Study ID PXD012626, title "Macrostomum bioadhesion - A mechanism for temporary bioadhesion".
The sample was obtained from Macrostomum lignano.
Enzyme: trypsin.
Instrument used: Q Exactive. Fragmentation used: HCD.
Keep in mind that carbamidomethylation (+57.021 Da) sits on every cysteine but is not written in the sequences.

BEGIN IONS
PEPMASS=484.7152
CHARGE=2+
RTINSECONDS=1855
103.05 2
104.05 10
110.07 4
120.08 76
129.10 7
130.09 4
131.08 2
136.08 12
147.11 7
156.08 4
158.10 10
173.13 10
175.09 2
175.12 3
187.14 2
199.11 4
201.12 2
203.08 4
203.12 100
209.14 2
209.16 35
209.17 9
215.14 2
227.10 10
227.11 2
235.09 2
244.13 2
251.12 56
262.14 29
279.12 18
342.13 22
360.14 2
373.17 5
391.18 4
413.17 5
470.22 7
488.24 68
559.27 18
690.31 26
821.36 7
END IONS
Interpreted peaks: 120.08 -> immonium F, 488.24 -> y4, 251.12 -> a2, 262.14 -> y2, 690.31 -> y6, 342.13 -> PED internal, 559.27 -> y5, 279.12 -> b2, 104.05 -> immonium M, 227.10 -> PE internal, 470.22 -> y4-H2O, 821.36 -> y7, 147.11 -> y1, 129.10 -> y1-H2O, 373.17 -> y3-H2O, 413.17 -> APED internal, 391.18 -> y3, 199.11 -> PE-CO internal, 130.09 -> y1-NH3, 203.08 -> MA internal, 175.09 -> MA-CO internal, 244.13 -> y2-H2O
Ranking:
1. FMMAPEDK (0.99)
Modified residues: none
Elemental formula: C42H65N9O13S2
Theoretical neutral mass: 967.4143 Da
Error: +1.6 ppm
Backbone bonds with an ion: 7 of 7
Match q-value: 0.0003
Neutral mass: 967.416 Da
Order not shown by the fragments: none